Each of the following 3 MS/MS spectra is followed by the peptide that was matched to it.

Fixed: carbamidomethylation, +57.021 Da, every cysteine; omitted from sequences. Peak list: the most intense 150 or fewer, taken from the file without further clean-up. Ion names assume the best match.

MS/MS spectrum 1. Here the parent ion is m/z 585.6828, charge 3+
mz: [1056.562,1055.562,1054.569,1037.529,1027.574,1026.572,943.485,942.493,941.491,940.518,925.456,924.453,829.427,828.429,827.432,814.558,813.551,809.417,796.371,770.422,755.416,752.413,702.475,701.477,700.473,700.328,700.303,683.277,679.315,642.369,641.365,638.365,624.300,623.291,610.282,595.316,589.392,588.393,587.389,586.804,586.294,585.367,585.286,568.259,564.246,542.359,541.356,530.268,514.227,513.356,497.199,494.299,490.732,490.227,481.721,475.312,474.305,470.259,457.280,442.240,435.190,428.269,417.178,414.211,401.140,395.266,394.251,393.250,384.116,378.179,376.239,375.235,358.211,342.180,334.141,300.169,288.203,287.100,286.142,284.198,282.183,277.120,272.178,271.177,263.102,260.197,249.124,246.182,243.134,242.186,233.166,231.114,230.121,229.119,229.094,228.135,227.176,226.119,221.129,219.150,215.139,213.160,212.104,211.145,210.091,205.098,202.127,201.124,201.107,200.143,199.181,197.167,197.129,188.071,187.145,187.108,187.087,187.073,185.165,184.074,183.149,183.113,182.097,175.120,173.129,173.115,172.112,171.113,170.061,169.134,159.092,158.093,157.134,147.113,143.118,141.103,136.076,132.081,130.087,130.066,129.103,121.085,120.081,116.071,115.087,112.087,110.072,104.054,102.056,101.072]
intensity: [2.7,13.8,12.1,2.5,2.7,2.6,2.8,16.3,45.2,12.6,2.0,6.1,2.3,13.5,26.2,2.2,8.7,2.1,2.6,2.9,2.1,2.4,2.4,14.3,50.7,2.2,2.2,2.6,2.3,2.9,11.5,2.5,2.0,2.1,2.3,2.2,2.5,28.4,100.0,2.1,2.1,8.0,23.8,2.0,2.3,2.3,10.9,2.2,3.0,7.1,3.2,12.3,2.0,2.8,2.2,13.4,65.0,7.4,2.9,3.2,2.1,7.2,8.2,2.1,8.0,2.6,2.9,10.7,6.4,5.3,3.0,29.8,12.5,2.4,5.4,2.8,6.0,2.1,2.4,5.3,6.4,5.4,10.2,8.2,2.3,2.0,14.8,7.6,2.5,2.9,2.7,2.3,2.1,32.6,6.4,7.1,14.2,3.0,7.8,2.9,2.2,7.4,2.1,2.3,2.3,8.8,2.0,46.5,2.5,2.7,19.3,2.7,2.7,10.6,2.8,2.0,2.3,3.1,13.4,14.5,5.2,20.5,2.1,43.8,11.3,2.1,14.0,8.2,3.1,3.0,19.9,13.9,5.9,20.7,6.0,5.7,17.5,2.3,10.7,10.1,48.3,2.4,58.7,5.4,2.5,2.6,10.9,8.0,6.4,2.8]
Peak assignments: 587.39 -> y5 | 474.31 -> y4 | 700.47 -> y6 | 941.49 -> b8 | 175.12 -> y1 | 375.24 -> y3 | 588.39 -> y5 iso1 | 159.09 -> immonium W | 942.49 -> b8 iso1 | 701.48 -> y6 iso1 | 158.09 -> y1-NH3 | 475.31 -> y4 iso1 | 358.21 -> y3-NH3 | 1054.57 -> b9 | 541.36 -> b4 | 813.55 -> y7 | 271.18 -> b4++ | 401.14 -> internal-NNGD | 428.27 -> b3 | 513.36 -> a4 | 924.45 -> b8-NH3 | 288.20 -> y2 | 376.24 -> y3 iso1 | 457.28 -> y4-NH3 | 242.19 -> b2 | 1027.57 -> a9 iso1 | 112.09 -> immonium R-NH3 | 1026.57 -> a9 | 1037.53 -> b9-NH3 | 638.37 -> b5-NH3 | 589.39 -> y5 iso2 | 342.18 -> internal-INN | 286.14 -> internal-GDI | 752.41 -> b6-NH3 | 702.48 -> y6 iso2 | 542.36 -> b4 iso1 | 814.56 -> y7 iso1 | 809.42 -> b7-NH3 | 287.10 -> internal-NGD | 414.21 -> internal-WIN | 925.46 -> b8-NH3 iso1
Peptide call: KIWINNGDIILVSLR at M+1 (strong); alternatively KIWINN(+0.98)GDIILVSLR (very weak)
The 1 Da shift has two readings: isotope or deamidation.
Modified residues: none
Share of listed intensity explained: 41%
Precursor neutral mass: 1754.027 Da (M+1 peak)
Order taken from the database: K1-I2, N5-D8

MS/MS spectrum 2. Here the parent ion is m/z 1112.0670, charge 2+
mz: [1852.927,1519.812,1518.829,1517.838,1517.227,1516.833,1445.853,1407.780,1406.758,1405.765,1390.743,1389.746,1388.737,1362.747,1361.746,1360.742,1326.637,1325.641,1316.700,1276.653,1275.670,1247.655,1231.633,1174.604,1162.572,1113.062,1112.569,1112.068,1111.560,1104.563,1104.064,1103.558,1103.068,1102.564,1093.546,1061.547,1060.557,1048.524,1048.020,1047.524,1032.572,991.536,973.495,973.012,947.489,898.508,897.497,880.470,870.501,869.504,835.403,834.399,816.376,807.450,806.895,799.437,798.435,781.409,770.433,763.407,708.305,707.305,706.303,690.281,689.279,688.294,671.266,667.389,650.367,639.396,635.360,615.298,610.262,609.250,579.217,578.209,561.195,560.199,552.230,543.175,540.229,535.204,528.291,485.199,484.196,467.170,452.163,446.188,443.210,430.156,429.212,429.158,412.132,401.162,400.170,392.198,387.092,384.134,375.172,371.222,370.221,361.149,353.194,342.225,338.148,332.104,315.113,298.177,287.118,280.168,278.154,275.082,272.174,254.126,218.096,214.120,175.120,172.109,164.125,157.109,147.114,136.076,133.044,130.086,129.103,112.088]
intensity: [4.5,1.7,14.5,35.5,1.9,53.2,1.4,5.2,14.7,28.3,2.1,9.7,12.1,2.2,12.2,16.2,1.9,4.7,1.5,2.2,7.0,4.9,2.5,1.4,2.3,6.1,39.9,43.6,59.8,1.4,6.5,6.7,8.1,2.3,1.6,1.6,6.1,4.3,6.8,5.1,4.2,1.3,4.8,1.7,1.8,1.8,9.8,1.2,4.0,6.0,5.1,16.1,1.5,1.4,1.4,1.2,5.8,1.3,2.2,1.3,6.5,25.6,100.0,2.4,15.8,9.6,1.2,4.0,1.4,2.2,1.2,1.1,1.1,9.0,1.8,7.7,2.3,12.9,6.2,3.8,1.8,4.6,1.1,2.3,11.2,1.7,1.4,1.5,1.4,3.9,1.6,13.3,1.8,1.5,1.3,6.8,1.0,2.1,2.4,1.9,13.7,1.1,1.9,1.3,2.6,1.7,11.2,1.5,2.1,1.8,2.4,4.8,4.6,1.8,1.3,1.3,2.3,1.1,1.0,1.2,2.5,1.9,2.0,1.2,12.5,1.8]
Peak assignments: 706.30 -> y6 | 1516.83 -> b14 | 1517.84 -> b14 iso1 | 707.31 -> y6 iso1 | 1360.74 -> a13 | 834.40 -> y7 | 689.28 -> y6-NH3 | 1518.83 -> b14 iso2 | 370.22 -> b3 | 429.16 -> internal-PGCN | 560.20 -> internal-PGCNM | 129.10 -> y1-H2O | 1361.75 -> a13 iso1 | 1388.74 -> b13 | 315.11 -> internal-PGC | 897.50 -> b8 | 1389.75 -> b13 iso1 | 609.25 -> y5 | 1103.07 -> precursor-NH3++ | 1275.67 -> b12 | 392.20 -> y3 | 708.31 -> y6 iso2 | 552.23 -> y4 | 1060.56 -> b9 | 869.50 -> a8 | 798.44 -> b7 | 835.40 -> y7 iso1 | 1247.66 -> a12 | 275.08 -> internal-CN | 1325.64 -> y12 | 535.20 -> y4-NH3 | 1852.93 -> y17 | 1032.57 -> a9 | 667.39 -> b6 | 870.50 -> a8 iso1 | 147.11 -> y1 | 690.28 -> y6-NH3 iso1 | 375.17 -> y3-NH3 | 278.15 -> y2 | 1102.56 -> precursor-H2O++ | 1162.57 -> y11 | 639.40 -> a6 | 770.43 -> a7 | 1362.75 -> a13 iso2 | 1390.74 -> b13 iso2 | 133.04 -> immonium C(cam) | 371.22 -> b3 iso1 | 353.19 -> b3-NH3 | 136.08 -> immonium Y | 1326.64 -> y12 iso1 | 280.17 -> internal-PSI-H2O | 112.09 -> immonium R-NH3 | 947.49 -> y8 | 898.51 -> b8 iso1 | 332.10 -> internal-GCN | 298.18 -> internal-PSI | 650.37 -> b6-NH3 | 443.21 -> internal-KPGC | 1174.60 -> b11 | 807.45 -> b15++ | 214.12 -> b2 | 781.41 -> b7-NH3 | 342.23 -> a3 | 880.47 -> b8-NH3 | 130.09 -> y1-NH3 | 799.44 -> b7 iso1 | 528.29 -> internal-PSIMV
Peptide call: VNRPSIMVYGGTIKPGCNMK at M+1 (very strong)
Modified residues: only the fixed ones
Share of listed intensity explained: 62%
Precursor neutral mass: 2222.119 Da (M+1 peak)
Order taken from the database: V1-N2, P4-I6

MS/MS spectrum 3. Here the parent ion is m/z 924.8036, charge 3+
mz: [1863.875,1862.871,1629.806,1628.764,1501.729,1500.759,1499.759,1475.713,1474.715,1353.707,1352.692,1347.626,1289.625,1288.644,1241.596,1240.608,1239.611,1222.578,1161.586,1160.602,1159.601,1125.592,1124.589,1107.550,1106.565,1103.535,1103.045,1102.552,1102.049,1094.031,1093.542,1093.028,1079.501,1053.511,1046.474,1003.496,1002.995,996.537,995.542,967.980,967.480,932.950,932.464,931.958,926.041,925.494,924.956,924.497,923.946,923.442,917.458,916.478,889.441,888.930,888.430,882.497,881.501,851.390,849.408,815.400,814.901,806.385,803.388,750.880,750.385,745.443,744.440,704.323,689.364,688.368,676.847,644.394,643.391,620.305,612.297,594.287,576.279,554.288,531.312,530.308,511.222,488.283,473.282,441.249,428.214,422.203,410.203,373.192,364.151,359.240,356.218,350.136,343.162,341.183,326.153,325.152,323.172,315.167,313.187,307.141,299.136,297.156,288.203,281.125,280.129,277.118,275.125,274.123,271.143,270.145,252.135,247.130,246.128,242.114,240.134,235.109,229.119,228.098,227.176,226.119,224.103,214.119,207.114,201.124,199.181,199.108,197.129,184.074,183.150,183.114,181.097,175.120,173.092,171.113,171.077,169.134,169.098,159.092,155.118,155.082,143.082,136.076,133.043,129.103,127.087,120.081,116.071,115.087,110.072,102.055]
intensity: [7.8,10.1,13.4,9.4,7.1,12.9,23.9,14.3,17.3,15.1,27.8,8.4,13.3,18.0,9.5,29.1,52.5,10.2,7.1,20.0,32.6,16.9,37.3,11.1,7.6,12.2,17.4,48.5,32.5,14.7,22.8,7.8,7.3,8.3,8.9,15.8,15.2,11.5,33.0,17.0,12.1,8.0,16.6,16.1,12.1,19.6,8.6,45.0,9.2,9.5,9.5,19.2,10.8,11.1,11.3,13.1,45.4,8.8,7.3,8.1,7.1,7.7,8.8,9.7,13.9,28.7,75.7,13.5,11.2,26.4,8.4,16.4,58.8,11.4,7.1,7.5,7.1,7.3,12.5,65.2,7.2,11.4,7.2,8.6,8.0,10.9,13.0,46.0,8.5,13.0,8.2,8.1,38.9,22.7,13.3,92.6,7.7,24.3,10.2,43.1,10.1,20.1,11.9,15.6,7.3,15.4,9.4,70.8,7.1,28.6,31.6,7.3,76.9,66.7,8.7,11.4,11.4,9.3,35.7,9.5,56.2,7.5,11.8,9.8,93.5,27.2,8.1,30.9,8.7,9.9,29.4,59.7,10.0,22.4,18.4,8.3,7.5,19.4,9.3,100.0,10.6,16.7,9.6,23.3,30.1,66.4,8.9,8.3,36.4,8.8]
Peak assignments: 199.18 -> a2 | 744.44 -> y7 | 242.11 -> internal-PGS | 120.08 -> immonium F | 530.31 -> y5 | 175.12 -> y1 | 643.39 -> y6 | 224.10 -> internal-PGS-H2O | 1239.61 -> y11 | 1102.55 -> y20++ iso1 | 881.50 -> y8 | 343.16 -> internal-PGST | 1124.59 -> y10 | 110.07 -> immonium H | 227.18 -> b2 | 995.54 -> y9 | 1102.05 -> y20++ | 252.14 -> internal-PTA-H2O | 1240.61 -> y11 iso1 | 745.44 -> y7 iso1 | 270.15 -> internal-PTA | 1352.69 -> y12 | 1499.76 -> y13 | 1093.54 -> y20-NH3++ | 341.18 -> internal-PTAA | 1103.05 -> y20++ iso2 | 967.98 -> y17++ iso1 | 1125.59 -> y10 iso1 | 932.46 -> y16++ iso1 | 644.39 -> y6 iso1 | 931.96 -> y16++ | 1003.50 -> y18++ iso1 | 1003.00 -> y18++ | 1353.71 -> y12 iso1 | 750.39 -> y13++ | 1629.81 -> b16-H2O | 882.50 -> y8 iso1 | 359.24 -> y3 | 1500.76 -> y13 iso1 | 531.31 -> y5 iso1 | 967.48 -> y17++ | 288.20 -> y2 | 996.54 -> y9 iso1 | 620.31 -> y11++ | 888.43 -> y15++ | 1107.55 -> y10-NH3 | 888.93 -> y15++ iso1 | 1222.58 -> y11-NH3 | 1862.87 -> y16 | 750.88 -> y13++ iso1 | 102.06 -> immonium E | 441.25 -> y8++ | 364.15 -> internal-SFE | 676.85 -> y12++ | 1053.51 -> y19++ | 815.40 -> y14++ iso1 | 428.21 -> internal-PTAAS | 1093.03 -> y20-H2O++ | 1863.88 -> y16 iso1 | 806.39 -> y14-NH3++ | 1106.57 -> y10-H2O | 554.29 -> y10-NH3++ | 511.22 -> internal-SFEF | 473.28 -> y4 | 814.90 -> y14++
Peptide call: LLPGSTPTAASFEFLDENHTLGNALR at M+1 (very strong)
Modified residues: none
Share of listed intensity explained: 52%
Precursor neutral mass: 2771.389 Da (M+1 peak)
Order taken from the database: P3-T6

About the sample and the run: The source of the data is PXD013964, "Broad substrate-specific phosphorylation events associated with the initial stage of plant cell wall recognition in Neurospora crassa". The sample was obtained from Neurospora crassa. The sample: strain: FGSC 2489; genotype: wild type; medium: Vogel's salts, pre-grown on 2% sucrose; treatment: cellobiose; dose: 0.5%; time: 2 minute. Proteolysis was carried out with trypsin. Measurements were performed with Q Exactive as the instrument.